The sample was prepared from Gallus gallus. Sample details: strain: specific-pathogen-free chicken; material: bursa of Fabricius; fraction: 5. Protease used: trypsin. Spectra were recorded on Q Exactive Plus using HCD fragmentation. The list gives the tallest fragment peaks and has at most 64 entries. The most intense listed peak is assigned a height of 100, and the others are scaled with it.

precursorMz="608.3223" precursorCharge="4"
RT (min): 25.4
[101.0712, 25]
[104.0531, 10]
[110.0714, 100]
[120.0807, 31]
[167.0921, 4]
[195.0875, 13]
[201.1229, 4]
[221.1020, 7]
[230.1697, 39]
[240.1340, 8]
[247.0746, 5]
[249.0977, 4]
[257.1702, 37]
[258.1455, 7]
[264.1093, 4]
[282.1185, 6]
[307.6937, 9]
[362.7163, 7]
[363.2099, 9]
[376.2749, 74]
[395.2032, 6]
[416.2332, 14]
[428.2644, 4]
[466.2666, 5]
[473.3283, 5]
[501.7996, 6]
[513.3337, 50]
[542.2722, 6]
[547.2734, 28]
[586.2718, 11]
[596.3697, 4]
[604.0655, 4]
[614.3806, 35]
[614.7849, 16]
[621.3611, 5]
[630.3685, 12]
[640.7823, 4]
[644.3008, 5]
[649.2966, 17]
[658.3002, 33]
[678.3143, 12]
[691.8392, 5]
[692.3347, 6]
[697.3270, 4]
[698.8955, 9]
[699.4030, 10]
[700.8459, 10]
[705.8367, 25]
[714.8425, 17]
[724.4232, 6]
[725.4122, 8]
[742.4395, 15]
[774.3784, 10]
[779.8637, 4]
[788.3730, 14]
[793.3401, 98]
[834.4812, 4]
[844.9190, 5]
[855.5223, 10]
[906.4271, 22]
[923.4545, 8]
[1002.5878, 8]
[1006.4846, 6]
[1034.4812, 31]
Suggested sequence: [TMT6plex]-GEMMDLQHGSLFLQTHK[TMT6plex]
Confidence: 0.99
Competing matches: -
Elemental formula: C101[13C]8H174N26[15N]2O30S2
Precursor mass error: -0.0 ppm
Share of listed intensity explained: 92%
Bonds covered: 15 of 16
Ions assigned: 110.0714 (imm(H)), 793.3401 (b5), 376.2749 (y1), 513.3337 (y2), 230.1697 (whole tag), 257.1702 (y2++), 614.3806 (y3), 658.3002 (b10++), 1034.4812 (b7), 120.0807 (imm(F)), 547.2734 (b3), 705.8367 (b11-H2O++), 101.0712 (imm(Q)), 906.4271 (b6), 714.8425 (b11++), 649.2966 (b10-H2O++), 614.7849 (b9++), 742.4395 (y4), 416.2332 (b2), 788.3730 (b12++), 195.0875 (HG internal), 630.3685 (y9++), 678.3143 (b4), 586.2718 (b8++), 699.4030 (y10++ M+1), 104.0531 (imm(M)), 855.5223 (y5), 363.2099 (y4-NH3++), 307.6937 (y3++), 698.8955 (y10++), 240.1340 (GSL-H2O internal), 725.4122 (y4-NH3), 1002.5878 (y6), 362.7163 (y4-H2O++), 258.1455 (GSL internal), 1006.4846 (a7), 282.1185 (HGS internal), 501.7996 (y6++), 395.2032 (HGSL internal), 724.4232 (y4-H2O), 466.2666 (y10+++), 621.3611 (y9-H2O++), 247.0746 (MD internal), 844.9190 (b13++), 201.1229 (SL internal), 428.2644 (y5++), 264.1093 (HGS-H2O internal), 779.8637 (b12-NH3++), 596.3697 (y3-H2O), 167.0921 (HG-CO internal), 604.0655 (p-NH3++++)